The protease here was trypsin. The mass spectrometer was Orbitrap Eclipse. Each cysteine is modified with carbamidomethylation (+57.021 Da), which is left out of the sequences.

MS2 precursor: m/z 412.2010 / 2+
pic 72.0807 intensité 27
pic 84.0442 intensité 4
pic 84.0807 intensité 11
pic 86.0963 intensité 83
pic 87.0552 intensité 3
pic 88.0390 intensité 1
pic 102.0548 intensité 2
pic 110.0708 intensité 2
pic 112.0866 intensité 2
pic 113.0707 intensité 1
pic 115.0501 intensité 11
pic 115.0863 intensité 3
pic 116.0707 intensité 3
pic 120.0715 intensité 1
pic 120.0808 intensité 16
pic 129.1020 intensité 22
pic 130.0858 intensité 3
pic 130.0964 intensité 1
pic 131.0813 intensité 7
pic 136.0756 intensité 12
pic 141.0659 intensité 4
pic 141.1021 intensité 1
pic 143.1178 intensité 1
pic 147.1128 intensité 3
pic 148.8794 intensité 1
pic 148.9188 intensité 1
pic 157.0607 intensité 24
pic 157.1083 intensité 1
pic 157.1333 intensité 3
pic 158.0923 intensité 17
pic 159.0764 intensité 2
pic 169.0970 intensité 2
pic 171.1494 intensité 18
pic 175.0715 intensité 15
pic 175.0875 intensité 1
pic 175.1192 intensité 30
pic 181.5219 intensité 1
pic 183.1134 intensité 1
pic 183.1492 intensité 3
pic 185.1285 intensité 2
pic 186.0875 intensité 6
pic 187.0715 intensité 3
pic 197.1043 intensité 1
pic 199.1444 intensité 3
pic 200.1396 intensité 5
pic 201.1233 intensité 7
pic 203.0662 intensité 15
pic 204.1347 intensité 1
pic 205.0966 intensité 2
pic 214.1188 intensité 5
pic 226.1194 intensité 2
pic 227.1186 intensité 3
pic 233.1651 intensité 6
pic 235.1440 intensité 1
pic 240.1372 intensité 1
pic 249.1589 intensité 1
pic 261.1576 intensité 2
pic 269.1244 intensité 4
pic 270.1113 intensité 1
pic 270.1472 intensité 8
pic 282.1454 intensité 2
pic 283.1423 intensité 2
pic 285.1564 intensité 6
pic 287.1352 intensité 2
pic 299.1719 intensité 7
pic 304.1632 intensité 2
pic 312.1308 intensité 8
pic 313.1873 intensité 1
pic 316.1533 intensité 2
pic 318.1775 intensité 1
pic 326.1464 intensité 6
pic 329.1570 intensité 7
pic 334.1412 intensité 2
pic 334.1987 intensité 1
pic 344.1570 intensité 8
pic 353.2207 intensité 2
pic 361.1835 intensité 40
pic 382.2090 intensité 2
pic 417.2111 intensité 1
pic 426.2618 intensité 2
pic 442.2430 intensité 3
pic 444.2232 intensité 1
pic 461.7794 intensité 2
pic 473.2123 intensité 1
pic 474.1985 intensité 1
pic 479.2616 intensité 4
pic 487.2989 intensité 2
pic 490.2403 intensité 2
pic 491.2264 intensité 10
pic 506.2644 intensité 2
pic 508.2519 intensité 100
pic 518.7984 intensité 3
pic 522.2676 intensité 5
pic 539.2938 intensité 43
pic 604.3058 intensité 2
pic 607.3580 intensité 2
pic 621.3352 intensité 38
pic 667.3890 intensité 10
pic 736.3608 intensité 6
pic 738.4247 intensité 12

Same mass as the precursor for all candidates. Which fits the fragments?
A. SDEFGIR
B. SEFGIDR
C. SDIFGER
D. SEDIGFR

Option C: SDIFGER. How many b and y ions match? 4 for A, 3 for B, 8 for C and 3 for D.

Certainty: 0.99
Peak labels:
84.0442  Imm-E-H2O
86.0963  Imm-L/I
88.0390  Imm-D
102.0548  Imm-E
112.0866  Imm-R-NH3
120.0808  Imm-F
157.1083  y1-H2O
158.0923  y1-NH3
159.0764  internal-GE-CO
175.0715  a2
175.1192  y1
187.0715  internal-GE
203.0662  b2
205.0966  internal-FG
233.1651  internal-IF-CO
261.1576  internal-IF
287.1352  y2-NH3
304.1632  y2
316.1533  b3
334.1412  internal-FGE
344.1570  y3-NH3
361.1835  y3
490.2403  y4-H2O
491.2264  y4-NH3
508.2519  y4
604.3058  y5-NH3
621.3352  y5
736.3608  y6